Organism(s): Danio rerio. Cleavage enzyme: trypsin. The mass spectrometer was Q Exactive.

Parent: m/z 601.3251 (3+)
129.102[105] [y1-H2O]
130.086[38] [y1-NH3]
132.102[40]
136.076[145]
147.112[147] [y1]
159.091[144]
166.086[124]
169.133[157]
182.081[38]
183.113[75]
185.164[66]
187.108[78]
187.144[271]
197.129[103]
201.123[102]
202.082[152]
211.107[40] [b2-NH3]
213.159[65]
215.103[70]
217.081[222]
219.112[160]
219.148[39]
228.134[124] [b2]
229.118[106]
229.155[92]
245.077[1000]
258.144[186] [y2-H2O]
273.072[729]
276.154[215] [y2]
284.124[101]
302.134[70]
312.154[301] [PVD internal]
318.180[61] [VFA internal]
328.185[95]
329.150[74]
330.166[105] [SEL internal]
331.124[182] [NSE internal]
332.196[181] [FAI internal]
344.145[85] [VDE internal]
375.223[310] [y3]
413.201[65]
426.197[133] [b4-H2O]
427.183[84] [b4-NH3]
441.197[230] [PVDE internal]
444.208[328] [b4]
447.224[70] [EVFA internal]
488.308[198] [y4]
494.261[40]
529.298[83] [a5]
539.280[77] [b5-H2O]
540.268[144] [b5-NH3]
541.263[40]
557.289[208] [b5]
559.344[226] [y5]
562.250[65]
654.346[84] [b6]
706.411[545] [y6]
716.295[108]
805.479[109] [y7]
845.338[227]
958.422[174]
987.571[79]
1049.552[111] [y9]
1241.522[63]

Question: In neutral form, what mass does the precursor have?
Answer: Neutral mass: 1800.953 Da; formula: (m/z − 1.00728) × 3.

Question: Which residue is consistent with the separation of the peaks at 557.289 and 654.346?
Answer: Peak-to-peak difference 97.057; matches proline (P), residue mass 97.053.

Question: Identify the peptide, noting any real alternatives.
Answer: INSELPVDEVFAIVEK
Chance of being right: 99%

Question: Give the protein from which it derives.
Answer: Adenylate kinase isoenzyme 1 isoform X1 (ak1, A0AC58JIH8), residues 173 to 188.

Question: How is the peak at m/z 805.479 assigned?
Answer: Peak at m/z 805.479, assigned y7: the last 7 residues (VFAIVEK), charge 1+.